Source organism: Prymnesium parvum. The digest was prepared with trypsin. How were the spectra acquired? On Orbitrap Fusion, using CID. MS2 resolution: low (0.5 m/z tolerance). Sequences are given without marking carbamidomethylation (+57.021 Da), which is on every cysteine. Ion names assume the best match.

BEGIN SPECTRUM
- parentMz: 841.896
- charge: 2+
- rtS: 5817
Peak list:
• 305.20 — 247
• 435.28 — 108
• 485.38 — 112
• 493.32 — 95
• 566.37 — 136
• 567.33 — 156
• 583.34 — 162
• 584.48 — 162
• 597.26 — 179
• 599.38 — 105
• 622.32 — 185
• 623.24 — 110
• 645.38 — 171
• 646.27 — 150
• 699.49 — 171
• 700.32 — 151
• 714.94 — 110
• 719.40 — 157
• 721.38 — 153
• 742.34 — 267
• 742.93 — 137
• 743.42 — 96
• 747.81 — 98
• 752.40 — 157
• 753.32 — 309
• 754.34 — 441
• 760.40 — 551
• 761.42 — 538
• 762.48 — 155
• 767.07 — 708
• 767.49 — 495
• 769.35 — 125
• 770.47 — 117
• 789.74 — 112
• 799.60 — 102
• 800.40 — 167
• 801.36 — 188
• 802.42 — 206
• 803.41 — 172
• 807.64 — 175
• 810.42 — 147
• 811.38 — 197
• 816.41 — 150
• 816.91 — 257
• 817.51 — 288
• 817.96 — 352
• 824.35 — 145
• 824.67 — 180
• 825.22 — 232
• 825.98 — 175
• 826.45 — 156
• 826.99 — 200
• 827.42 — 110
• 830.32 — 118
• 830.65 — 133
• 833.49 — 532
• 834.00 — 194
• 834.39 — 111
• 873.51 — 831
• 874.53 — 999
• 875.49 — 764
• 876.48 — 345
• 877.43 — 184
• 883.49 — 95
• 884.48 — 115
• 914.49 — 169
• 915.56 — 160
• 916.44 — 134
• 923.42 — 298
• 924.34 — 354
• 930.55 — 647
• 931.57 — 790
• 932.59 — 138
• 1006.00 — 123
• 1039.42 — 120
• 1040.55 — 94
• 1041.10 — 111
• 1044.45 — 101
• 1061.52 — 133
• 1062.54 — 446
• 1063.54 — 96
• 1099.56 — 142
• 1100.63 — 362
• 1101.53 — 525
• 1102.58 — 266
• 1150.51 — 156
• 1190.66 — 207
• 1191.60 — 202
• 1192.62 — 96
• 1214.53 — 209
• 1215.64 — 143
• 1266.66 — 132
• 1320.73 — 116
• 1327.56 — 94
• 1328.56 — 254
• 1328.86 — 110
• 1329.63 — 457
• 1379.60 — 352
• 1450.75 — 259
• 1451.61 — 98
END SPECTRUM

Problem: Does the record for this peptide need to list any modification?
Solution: None.

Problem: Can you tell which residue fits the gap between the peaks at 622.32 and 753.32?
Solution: The interval measures 131.00 and matches methionine (M), residue mass 131.04.

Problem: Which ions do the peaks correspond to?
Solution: 305.20 y_3; 645.38 y_6; 760.40 y_7; 873.51 y_8; 930.55 y_9; 1061.52 y_10; 1190.66 y_11; 493.32 b_4; 622.32 b_5; 753.32 b_6; 810.42 b_7; 923.42 b_8

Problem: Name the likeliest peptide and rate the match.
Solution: AEYEEMGIDNLLASK
How sure: 0.99
Alternative assignments: n/a

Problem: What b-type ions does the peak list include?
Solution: b4, b5, b6, b7 and b8.

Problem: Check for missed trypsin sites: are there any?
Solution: It has none.

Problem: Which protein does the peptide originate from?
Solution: Actin-related protein 2 (AB1Y20_006427, A0AB34J371), residues 372 to 386.